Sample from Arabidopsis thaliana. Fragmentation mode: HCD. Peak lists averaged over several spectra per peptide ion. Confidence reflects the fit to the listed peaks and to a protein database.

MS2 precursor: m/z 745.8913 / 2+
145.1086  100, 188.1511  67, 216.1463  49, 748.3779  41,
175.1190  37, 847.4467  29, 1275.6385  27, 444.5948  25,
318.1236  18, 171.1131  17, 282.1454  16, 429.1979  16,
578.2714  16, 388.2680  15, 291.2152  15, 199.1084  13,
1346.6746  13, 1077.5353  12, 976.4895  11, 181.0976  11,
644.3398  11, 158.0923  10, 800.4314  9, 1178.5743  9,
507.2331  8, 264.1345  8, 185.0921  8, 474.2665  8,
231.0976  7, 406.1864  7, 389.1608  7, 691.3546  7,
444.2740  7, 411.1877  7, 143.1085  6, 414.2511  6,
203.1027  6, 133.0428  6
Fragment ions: 175.1190 -> y1+ | 406.1864 -> y3+ | 507.2331 -> y4+ | 578.2714 -> y5+ | 691.3546 -> y6+ | 748.3779 -> y7+ | 847.4467 -> y8+ | 976.4895 -> y9+ | 1077.5353 -> y10+ | 1178.5743 -> y11+ | 1275.6385 -> y12+ | 216.1463 -> b1+ | 414.2511 -> b3+ | 644.3398 -> b5+ | 800.4314 -> b7+ | 158.0923 -> y1-NH3+ | 318.1236 -> y2-NH3+ | 389.1608 -> y3-NH3+ | 188.1511 -> a1+ | 171.1131 -> int(GL) | 181.0976 -> int(PT-H2O) | 185.0921 -> int(TT-H2O) | 199.1084 -> int(PT) | 203.1027 -> int(TT) | 231.0976 -> int(TE) | 429.1979 -> int(PTTE) | 133.0428 -> imm C(cam) | 145.1086 -> cleaved tag
Candidate: [+144.1021]-APTTEVGLATAC[+57.0215]R [0.99]
Mods: an iTRAQ 4-plex tag on the N-terminus and carbamidomethylation on C12 | Chemical formula: C59[13C]3H107N18[15N]O21S | Calculated mass: 1489.7681 Da | Backbone bonds with an ion: 11 of 12 | Taxon: Arabidopsis thaliana | Residues whose order the peaks leave open: A11-C12